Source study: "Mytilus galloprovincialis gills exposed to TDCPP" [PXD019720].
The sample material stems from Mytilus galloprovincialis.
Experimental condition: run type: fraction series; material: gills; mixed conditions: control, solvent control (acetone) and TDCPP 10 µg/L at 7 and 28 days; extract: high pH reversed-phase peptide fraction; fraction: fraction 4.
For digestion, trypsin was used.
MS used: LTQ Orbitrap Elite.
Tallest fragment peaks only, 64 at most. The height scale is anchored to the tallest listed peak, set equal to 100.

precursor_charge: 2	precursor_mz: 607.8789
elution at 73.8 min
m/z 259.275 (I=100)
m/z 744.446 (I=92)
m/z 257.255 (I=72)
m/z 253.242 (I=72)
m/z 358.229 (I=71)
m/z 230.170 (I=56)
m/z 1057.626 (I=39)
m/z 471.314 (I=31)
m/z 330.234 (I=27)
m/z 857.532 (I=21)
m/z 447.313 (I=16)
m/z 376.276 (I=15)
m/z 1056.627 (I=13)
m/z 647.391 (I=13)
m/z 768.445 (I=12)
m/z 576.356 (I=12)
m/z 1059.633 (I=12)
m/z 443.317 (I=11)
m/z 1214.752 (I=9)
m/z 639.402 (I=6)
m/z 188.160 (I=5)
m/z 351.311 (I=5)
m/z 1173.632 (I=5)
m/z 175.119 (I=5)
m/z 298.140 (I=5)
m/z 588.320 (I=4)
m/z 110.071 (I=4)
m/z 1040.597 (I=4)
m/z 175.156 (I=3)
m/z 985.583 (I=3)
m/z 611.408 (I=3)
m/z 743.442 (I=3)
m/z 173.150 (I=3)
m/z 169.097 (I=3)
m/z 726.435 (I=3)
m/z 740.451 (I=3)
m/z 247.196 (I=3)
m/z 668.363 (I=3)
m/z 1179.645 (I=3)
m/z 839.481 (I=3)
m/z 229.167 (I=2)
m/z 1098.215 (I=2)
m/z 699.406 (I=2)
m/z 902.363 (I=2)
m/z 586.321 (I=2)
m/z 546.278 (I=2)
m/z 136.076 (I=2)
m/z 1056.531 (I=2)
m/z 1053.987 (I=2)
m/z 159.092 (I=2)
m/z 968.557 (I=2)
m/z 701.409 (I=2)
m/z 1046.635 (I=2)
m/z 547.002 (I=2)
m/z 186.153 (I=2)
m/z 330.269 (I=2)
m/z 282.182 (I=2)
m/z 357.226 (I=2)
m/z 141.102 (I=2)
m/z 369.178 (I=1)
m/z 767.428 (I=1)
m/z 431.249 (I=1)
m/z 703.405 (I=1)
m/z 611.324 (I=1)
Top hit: [TMT6plex]-QLPAEAK[TMT6plex]
Posterior probability: 0.99
PTMs: a TMT 6/10/11-plex tag on the N-terminus and a TMT 6/10/11-plex tag on K7; Calculated mass: 1213.7436 Da; Error: -0.3 ppm; Intensity explained: 51%; Backbone bonds with an ion: 6 of 6; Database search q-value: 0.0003
Assignments: 376.28 -> y1 | 447.31 -> y2 | 576.36 -> y3 | 647.39 -> y4 | 744.45 -> y5 | 857.53 -> y6 | 358.23 -> b1 | 471.31 -> b2 | 639.40 -> b4 | 768.45 -> b5 | 839.48 -> b6 | 726.44 -> y5-H2O | 330.23 -> a1 | 443.32 -> a2 | 611.41 -> a4 | 740.45 -> a5 | 1214.75 -> precursor | 141.10 -> internal-PA-CO | 169.10 -> internal-PA | 282.18 -> internal-LPA | 298.14 -> internal-PAE | 369.18 -> internal-PAEA | 230.17 -> whole tag